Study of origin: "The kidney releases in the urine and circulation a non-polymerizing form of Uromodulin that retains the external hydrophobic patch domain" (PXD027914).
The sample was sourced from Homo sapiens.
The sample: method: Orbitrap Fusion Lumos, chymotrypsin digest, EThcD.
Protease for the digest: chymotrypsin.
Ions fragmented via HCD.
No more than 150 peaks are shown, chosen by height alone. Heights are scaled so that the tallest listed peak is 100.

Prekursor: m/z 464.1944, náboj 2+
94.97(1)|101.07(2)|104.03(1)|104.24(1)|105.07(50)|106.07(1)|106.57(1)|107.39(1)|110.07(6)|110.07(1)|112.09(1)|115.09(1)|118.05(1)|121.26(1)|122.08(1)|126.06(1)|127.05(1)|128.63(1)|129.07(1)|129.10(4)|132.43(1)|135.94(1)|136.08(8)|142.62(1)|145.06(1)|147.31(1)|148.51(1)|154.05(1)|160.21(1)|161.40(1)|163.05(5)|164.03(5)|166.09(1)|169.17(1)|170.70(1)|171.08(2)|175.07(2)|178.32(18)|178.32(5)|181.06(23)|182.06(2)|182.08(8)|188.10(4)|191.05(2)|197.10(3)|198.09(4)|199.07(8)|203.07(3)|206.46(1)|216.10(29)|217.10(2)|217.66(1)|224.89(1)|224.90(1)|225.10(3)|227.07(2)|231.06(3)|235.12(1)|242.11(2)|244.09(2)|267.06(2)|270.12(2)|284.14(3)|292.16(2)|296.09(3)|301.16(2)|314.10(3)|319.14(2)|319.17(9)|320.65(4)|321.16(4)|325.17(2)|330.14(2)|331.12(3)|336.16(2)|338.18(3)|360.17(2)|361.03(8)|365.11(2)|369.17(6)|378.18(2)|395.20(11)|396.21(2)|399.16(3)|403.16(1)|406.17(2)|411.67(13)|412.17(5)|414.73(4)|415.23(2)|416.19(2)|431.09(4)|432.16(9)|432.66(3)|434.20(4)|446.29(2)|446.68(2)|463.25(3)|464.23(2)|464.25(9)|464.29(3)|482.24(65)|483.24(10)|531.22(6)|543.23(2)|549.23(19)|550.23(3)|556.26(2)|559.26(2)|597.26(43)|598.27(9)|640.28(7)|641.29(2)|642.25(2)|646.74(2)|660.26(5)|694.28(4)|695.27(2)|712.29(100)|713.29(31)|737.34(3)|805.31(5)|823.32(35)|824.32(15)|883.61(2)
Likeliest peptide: SQDDSGRY
Confidence: almost certain, 99%
PTMs: none
Elemental formula: C36H54N12O17
Monoisotopic mass: 926.3730 Da
Share of listed intensity explained: 58%
Organism: Homo sapiens
Neutral mass: 926.374 Da
Assigned peaks:
712.29 y6
482.24 y4
597.26 y5
823.32 y7-NH3
713.29 y6 iso1
216.10 b2
824.32 y7-NH3 iso1
411.67 y7-H2O++
395.20 y3
483.24 y4 iso1
598.27 y5 iso1
199.07 b2-NH3
136.08 Imm-Y
182.08 y1
412.17 y7-H2O++ iso1
694.28 y6-H2O
321.16 y2-NH3
188.10 a2
198.09 b2-H2O
314.10 b3-NH3
231.06 int DD
331.12 b3
338.18 y2
203.07 int DS
301.16 int SGR
101.07 Imm-Q
396.21 y3 iso1
244.09 int QD
378.18 y3-NH3
464.23 y4-H2O
217.10 b2 iso1
416.19 int DSGR
695.27 y6-NH3
175.07 int DS-CO
112.09 Imm-R-NH3
145.06 int SG
127.05 int SG-H2O